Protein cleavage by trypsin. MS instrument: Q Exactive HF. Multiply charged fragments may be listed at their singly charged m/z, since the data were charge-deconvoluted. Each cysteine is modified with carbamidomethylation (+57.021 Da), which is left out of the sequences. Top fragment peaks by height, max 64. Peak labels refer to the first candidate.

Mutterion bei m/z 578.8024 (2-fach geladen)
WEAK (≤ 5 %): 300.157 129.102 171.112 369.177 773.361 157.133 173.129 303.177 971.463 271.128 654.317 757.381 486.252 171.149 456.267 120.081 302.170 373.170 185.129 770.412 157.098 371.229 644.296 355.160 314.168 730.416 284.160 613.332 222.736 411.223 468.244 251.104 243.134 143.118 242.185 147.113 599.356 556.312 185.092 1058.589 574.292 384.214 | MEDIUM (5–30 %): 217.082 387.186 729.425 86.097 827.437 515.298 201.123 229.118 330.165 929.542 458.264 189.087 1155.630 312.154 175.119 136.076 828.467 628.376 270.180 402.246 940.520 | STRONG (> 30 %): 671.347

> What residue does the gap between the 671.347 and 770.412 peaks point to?
It works out to 99.065, which fits valine (V) (residue mass 99.068).

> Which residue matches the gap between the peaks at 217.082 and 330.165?
The match is leucine or isoleucine (L/I): gap 113.083, residue mass 113.084.

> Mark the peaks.
86.10: L/I immonium
129.10: int(GV-CO)
143.12: int(IG-CO)
157.10: int(GV)
171.11: int(IG)
175.12: y1+
189.09: a2+
201.12: int(DL-CO)
217.08: b2+
229.12: int(DL)
243.13: int(EI)
270.18: int(IGV)
300.16: int(EIG)
302.17: a3+
312.15: b3-H2O+
330.17: b3+
369.18: b4-H2O+
387.19: b4+
402.25: y3+
458.26: a5+
468.24: b5-H2O+
486.25: b5+
574.29: y5+
654.32: y6-NH3+
671.35: y6+
770.41: y7+
827.44: y8+
940.52: y9+

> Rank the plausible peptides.
SEIGVPGDLNR
Reliability: 0.99
Next best: none close

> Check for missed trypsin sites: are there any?
No site was missed.

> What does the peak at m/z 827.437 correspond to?
The annotation at m/z 827.437 is y8+, which stands for the last 8 residues (GVPGDLNR), charge 1+.